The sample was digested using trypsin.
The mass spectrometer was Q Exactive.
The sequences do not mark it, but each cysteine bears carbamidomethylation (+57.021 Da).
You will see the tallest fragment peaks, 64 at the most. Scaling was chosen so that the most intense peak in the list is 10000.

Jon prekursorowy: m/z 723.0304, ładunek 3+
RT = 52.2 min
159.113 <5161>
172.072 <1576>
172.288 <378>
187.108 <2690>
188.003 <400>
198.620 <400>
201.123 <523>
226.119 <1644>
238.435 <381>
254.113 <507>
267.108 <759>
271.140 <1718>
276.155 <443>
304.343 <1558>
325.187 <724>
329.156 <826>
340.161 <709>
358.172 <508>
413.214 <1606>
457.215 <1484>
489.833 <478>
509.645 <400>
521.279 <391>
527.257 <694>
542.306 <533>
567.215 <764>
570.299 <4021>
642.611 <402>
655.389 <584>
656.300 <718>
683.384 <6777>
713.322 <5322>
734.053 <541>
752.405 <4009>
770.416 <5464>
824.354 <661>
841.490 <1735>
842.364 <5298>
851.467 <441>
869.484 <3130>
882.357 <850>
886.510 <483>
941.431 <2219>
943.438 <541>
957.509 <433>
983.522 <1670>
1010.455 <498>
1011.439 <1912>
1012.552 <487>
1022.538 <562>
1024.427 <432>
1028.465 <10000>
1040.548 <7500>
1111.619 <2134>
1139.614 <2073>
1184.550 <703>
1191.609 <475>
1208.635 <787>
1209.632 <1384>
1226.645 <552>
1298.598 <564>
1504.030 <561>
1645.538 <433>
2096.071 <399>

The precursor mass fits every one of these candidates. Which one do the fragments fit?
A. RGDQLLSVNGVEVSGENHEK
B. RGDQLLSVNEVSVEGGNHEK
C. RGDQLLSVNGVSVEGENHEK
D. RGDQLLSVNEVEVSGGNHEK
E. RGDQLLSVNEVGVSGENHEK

C fits best. Count of matched b and y ions: 17 for A, 12 for B, 20 for C, 12 for D and 14 for E.

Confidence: 99%
Peak assignments: int. SV-CO (159.113), int. NG (172.072), int. SV (187.108), int. LS (201.123), int. HE (267.108), int. VNG (271.140), y2 (276.155), b3 (329.156), int. SVNG (358.172), y3 (413.214), b4 (457.215), y4 (527.257), a5 (542.306), b5 (570.299), a6 (655.389), y5 (656.300), b6 (683.384), y6 (713.322), b7-H2O (752.405), b7 (770.416), y7-H2O (824.354), a8 (841.490), y7 (842.364), b8-H2O (851.467), b8 (869.484), y8 (941.431), b9 (983.522), y9-H2O (1010.455), y9-NH3 (1011.439), a10 (1012.552), b10-H2O (1022.538), y9 (1028.465), b10 (1040.548), a11 (1111.619), b11 (1139.614), y11 (1184.550), b12-H2O (1208.635), b12-NH3 (1209.632), b12 (1226.645), y12 (1298.598)